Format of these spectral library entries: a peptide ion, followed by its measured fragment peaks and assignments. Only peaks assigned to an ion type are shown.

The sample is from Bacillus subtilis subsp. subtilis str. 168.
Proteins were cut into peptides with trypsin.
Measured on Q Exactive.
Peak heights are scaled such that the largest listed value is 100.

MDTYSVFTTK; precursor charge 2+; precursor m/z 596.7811
104.054|81 "immonium M" / 120.082|13 "immonium F" / 129.104|12 "y1-H2O" / 130.087|18 "y1-NH3" /
136.077|28 "immonium Y" / 147.113|21 "y1" / 217.084|7 "int(DT)" / 219.081|40 "a2" /
237.125|43 "int(TY-CO)" / 247.075|100 "b2" / 248.162|8 "y2" / 265.120|7 "int(TY)" /
330.113|14 "b3-H2O" / 348.125|17 "b3" / 349.211|44 "y3" / 496.279|32 "y4" /
682.381|61 "y6" / 845.435|26 "y7" / 946.493|26 "y8" / 1043.512|8 "y9-H2O" /
1061.514|20 "y9"
Conf.: very strong, 99%

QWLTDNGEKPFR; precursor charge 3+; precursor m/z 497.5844
102.055|11 "immonium E" / 120.081|44 "immonium F" / 159.090|7 "immonium W" / 175.119|36 "y1" /
287.148|17 "a2" / 297.134|23 "b2-H2O" / 298.116|11 "b2-NH3" / 322.184|8 "y2" /
419.240|100 "y3" / 424.225|7 "y7 2+" / 547.333|19 "y4" / 733.403|7 "y6" /
962.480|7 "y8" / 1063.509|21 "y9"
Conf.: very strong, 99%

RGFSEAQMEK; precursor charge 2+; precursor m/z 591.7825
102.056|21 "immonium E" / 104.054|43 "immonium M" / 120.082|17 "immonium F" / 129.103|95 "y1-H2O" /
130.087|60 "y1-NH3" / 147.114|100 "y1" / 258.147|47 "y2-H2O" / 276.157|22 "y2" /
324.659|18 "b6 2+" / 407.196|27 "y3" / 577.274|24 "b5" / 648.315|32 "b6" /
776.379|82 "b7" / 879.419|22 "a8" / 907.414|28 "b8" / 1036.449|46 "b9"
Conf.: very strong, 99%